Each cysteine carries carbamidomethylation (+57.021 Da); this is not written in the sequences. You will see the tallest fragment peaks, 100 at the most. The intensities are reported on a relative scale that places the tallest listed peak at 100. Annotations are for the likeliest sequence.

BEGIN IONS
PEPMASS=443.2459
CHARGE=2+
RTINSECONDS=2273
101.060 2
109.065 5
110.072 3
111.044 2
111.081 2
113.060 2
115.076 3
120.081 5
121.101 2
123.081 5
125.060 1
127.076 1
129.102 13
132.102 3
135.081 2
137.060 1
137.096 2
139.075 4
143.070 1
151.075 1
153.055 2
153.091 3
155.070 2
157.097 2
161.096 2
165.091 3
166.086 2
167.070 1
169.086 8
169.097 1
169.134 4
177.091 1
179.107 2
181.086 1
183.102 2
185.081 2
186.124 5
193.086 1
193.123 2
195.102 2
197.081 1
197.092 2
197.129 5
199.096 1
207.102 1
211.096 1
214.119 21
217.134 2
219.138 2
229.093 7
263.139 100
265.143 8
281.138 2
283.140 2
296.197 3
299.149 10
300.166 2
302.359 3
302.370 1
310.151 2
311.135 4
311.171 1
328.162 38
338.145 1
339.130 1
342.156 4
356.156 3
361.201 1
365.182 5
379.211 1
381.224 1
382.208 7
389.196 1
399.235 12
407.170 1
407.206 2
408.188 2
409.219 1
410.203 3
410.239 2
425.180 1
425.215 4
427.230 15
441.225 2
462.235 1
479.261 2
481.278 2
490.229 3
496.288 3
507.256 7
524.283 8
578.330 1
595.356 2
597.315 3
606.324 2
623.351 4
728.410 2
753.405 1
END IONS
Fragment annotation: {"y1 +F": 166.09, "y2 +P": 263.14, "b2 +VN": 214.12, "b3 +N": 328.16, "b4 +V": 427.23, "b5 +P": 524.28, "b6 +V": 623.35, "b2-NH3": 197.09, "b3-H2O": 310.15, "b3-NH3": 311.14, "b4-H2O": 409.22, "b4-NH3": 410.20, "b5-NH3": 507.26, "b6-NH3": 606.32, "a2": 186.12, "a3": 300.17, "a4": 399.24, "a5": 496.29, "a6": 595.36, "VP-CO internal": 169.13, "VP internal": 197.13, "NN internal": 229.09, "VPV internal": 296.20, "NVP internal": 311.17, "NVPV internal": 410.24, "NNVP internal": 425.22, "Imm-F": 120.08}
Plausible peptides: {"VNNVPVPF": "98%"}
Mods: none | Elemental formula: C42H64N10O11 | Monoisotopic mass: 884.4756 Da | Intensity explained: 60% | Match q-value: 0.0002 | Measured neutral mass: 884.477 Da

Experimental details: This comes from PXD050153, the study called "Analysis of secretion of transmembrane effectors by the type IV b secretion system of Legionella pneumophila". Sampled organism(s): Legionella pneumophila. Protein cleavage by trypsin. Instrument: Q Exactive, HCD.